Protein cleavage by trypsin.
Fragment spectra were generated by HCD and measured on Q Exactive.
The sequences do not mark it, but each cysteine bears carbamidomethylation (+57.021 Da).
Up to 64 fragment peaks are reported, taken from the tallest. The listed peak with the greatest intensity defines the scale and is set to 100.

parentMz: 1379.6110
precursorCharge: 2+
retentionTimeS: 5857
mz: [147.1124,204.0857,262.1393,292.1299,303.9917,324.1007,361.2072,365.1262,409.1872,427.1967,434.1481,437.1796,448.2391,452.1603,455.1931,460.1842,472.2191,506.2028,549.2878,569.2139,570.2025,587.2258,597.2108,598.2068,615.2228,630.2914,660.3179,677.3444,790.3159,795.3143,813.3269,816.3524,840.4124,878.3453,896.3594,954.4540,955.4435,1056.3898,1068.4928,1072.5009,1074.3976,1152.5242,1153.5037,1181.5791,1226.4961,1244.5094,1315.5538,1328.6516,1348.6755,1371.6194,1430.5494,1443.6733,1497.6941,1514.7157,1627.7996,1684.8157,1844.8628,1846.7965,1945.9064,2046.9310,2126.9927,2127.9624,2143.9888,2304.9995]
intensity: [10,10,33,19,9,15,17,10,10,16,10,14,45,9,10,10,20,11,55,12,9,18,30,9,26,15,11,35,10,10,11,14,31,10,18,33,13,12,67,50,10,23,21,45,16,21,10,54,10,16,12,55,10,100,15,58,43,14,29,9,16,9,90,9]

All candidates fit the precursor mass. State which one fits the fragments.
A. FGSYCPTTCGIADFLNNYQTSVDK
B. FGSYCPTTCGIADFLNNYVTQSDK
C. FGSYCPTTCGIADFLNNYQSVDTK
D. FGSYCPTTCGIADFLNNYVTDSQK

A, that is, FGSYCPTTCGIADFLNNYQTSVDK. b and y ions matched in the spectrum: 29 for A, 26 for B, 26 for C and 25 for D.

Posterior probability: 0.99
Interpreted peaks: y13 at 1514.7157; y19 at 2143.9888; y9 at 1068.4928; y15 at 1684.8157; y5 at 549.2878; y12 at 1443.6733; y11 at 1328.6516; y19++ at 1072.5009; y10 at 1181.5791; y4 at 448.2391; y16 at 1844.8628; y6 at 677.3444; y2 at 262.1393; y8 at 954.4540; y7 at 840.4124; b5-H2O at 597.2108; y17 at 1945.9064; b5 at 615.2228; y20++ at 1152.5242; b11 at 1244.5094; b3 at 292.1299; a5 at 587.2258; b8-H2O at 896.3594; y3 at 361.2072; y19-NH3 at 2126.9927; a4 at 427.1967; b11-H2O at 1226.4961; y14 at 1627.7996; internal-YC at 324.1007; internal-PTTCGI at 630.2914; b4-H2O at 437.1796; b9-H2O at 1056.3898; b13 at 1430.5494; y6-NH3 at 660.3179; b7 at 813.3269; y13-NH3 at 1497.6941; internal-CPTT at 460.1842; y1 at 147.1124; b7-H2O at 795.3143; b9 at 1074.3976; b4 at 455.1931; b12 at 1315.5538; y18 at 2046.9310